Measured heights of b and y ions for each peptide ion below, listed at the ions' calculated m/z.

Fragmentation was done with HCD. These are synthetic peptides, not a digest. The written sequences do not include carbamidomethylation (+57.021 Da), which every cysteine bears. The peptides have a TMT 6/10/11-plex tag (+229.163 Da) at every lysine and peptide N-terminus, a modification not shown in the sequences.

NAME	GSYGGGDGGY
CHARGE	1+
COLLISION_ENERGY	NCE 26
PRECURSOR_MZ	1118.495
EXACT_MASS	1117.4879
#m/z (Th) | height % | ion
287.192 | 4 | b1
374.224 | 7 | b2
537.287 | 15 | b3
582.215 | 2 | y7
594.308 | 11 | b4
651.330 | 7 | b5
708.351 | 7 | b6
745.279 | 3 | y8
823.378 | 100 | b7
832.311 | 2 | y9
880.400 | 11 | b8
937.421 | 17 | b9

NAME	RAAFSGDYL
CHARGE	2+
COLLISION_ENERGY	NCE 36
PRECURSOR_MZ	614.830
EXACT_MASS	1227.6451
#m/z (Th) | height % | ion
132.102 | 3 | y1
295.165 | 5 | y2
338.211 | 1 | b4(2+)
381.727 | 2 | b5(2+)
386.271 | 1 | b1
410.237 | 2 | b6(2+)
467.751 | 100 | b7(2+)
528.346 | 1 | b3
549.282 | 8 | b8(2+)
675.414 | 1 | b4
819.467 | 1 | b6
934.494 | 13 | b7
1097.558 | 1 | b8

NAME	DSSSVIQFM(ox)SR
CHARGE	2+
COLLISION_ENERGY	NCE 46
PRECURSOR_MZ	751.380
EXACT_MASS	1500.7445
#m/z (Th) | height % | ion
175.119 | 54 | y1
262.151 | 22 | y2
345.197 | 42 | b1
432.229 | 16 | b2
492.253 | 8 | y8(2+)
519.261 | 28 | b3
606.293 | 100 | b4
705.362 | 76 | b5
818.446 | 24 | b6
946.504 | 9 | b7
1093.573 | 10 | b8